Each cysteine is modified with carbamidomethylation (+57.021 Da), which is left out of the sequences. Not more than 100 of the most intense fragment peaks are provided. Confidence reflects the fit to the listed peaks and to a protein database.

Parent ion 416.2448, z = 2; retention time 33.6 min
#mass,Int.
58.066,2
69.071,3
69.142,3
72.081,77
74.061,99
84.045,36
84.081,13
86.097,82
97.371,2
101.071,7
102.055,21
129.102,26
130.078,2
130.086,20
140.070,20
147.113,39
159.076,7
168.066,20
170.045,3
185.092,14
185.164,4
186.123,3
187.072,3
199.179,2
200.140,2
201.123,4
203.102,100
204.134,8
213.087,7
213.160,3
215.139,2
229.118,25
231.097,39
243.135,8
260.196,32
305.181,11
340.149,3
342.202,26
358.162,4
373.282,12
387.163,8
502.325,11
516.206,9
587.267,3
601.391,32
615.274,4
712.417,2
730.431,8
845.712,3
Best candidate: TEVELLK
Certainty: almost certain
Modifications: none
Theoretical neutral mass: 830.4749 Da
Precursor error: +0.1 ppm
Share of listed intensity explained: 83%
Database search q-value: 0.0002
Source protein: DNA-directed RNA polymerase subunit alpha (rpoA, P0A7Z6)
Species: Escherichia coli
Precursor neutral mass: 830.475 Da
Peak identities:
ion	m/z
y(1)	147.113
y(2)	260.196
y(3)	373.282
y(4)	502.325
y(5)	601.391
y(6)	730.431
b(2)	231.097
y(1)-18	129.102
y(1)-17	130.086
y(6)-18	712.417
b(2)-18	213.087
a(1)	74.061
a(2)	203.102
internal EV-28	201.123
internal EL-28	215.139
internal EV	229.118
internal EL	243.135
internal EVE-18	340.149
internal VEL	342.202
internal EVE	358.162
immonium V	72.081
immonium E-18	84.045
immonium K-17	84.081
immonium L/I	86.097
immonium E	102.055
Probable co-eluting peptide: RDDEVIVLTGK, charge 3, m/z 415.57; its peaks: y(2) 204.134, y(3) 305.181, b(3) 387.163, b(4) 516.206, b(5) 615.274

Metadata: The analysed material came from Escherichia coli. Conditions of this sample: run type: fraction series; material: cells; pool: peptides of all growth temperatures (37°C and 42°C); extract: high pH reversed-phase peptide fraction. Proteolytic enzyme: trypsin. MS used: Q Exactive.